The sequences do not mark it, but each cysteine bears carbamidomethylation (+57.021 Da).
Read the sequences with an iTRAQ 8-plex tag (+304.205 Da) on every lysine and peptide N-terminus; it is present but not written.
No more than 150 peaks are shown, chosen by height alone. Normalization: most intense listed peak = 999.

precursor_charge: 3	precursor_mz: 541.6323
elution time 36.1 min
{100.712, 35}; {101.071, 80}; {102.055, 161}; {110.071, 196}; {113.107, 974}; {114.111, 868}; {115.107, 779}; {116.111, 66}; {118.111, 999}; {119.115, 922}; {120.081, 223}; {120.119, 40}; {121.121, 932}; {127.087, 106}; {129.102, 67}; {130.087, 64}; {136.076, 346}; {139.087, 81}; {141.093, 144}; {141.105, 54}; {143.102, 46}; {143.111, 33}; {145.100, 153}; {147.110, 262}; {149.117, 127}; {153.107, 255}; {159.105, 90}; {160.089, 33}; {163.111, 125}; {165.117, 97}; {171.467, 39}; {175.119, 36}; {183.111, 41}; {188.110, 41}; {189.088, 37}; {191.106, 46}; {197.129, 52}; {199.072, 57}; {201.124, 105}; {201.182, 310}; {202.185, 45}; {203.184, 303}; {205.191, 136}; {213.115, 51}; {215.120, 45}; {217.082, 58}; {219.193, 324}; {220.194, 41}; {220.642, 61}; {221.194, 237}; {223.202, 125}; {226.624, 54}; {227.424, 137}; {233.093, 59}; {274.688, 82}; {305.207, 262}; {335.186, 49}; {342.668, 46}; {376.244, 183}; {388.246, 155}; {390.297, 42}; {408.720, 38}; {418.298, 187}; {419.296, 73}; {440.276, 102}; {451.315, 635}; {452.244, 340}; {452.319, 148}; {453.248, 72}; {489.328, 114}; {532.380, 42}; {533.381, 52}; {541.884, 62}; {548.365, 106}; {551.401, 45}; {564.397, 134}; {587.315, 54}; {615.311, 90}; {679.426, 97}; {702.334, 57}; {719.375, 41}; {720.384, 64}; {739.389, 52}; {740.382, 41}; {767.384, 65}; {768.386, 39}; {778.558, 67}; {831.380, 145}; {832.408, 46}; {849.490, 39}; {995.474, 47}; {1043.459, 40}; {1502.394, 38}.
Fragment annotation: 451.315: y1, 564.397: y2, 679.426: y3, 452.244: b1, 615.311: b2, 702.334: b3, 831.380: b4, 388.246: y4-17^2, 767.384: b4-64, 587.315: a2, 102.055: imm E, 136.076: imm Y, 113.107: reporter ion, 114.111: reporter ion, 115.107: reporter ion, 116.111: reporter ion, 118.111: reporter ion, 119.115: reporter ion, 120.119: reporter ion, 121.121: reporter ion, 452.319: y1 13C, 453.248: b1 13C, 768.386: b4-64 13C
Peptide call: M[Oxidation]YSEIDIK [near certain]
PTMs: oxidation on M1
Molecular formula: C58[13C]14H119N15[15N]2O22S
Calculated mass: 1621.8847 Da
Precursor error: -5.9 ppm
Bonds covered: 7 of 7
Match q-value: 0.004
Order not shown by the fragments: none

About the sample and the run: Species: Capra hircus. Sample details: strain: Anhui white goat; material: ovary; itraq mix: prepubertal and pubertal ovaries. The proteins were cleaved with trypsin. Which instrument? Q Exactive HF.